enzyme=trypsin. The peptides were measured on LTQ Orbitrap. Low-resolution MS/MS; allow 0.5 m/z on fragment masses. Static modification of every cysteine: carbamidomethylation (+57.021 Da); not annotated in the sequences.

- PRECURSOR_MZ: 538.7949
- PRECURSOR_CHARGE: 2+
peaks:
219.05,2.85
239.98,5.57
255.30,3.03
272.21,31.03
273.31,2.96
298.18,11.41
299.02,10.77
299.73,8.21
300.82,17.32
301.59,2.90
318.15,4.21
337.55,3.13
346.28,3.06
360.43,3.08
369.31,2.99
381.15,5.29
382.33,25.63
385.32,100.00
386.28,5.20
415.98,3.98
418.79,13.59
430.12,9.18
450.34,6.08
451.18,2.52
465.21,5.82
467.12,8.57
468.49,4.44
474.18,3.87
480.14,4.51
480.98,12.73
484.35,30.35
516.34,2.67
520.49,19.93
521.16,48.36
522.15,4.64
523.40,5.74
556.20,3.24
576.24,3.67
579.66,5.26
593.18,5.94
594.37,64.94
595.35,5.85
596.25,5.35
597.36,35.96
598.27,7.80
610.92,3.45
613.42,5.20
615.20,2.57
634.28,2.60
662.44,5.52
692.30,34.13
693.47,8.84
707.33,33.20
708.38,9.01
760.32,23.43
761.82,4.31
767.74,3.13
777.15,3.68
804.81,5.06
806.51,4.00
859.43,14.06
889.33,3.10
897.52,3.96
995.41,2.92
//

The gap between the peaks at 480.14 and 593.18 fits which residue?
The spacing comes out at 113.04. That corresponds to leucine or isoleucine (L/I), residue mass 113.08.

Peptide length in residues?
Residues: 10.

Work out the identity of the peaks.
y_2+	272.21
b_5-H3PO4+	382.33
y_3+	385.32
y_3+ 13C	386.28
y_8-H3PO4++	418.79
b_5+	480.14
y_4+	484.35
b_6+	593.18
b_7-H3PO4+	594.37
b_7-H3PO4+ 13C	595.35
y_5+	597.36
y_5+ 13C	598.27
b_7+	692.30
b_8-H3PO4+	707.33
b_8-H3PO4+ 13C	708.38

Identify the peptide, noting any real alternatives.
{"AAS[+79.9663]GLLVLPR": "99%"}

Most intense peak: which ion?
m/z 385.32 is assigned as y_3+, that is, the last 3 residues (LPR), charge 1+.

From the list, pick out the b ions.
b5, b6 and b7.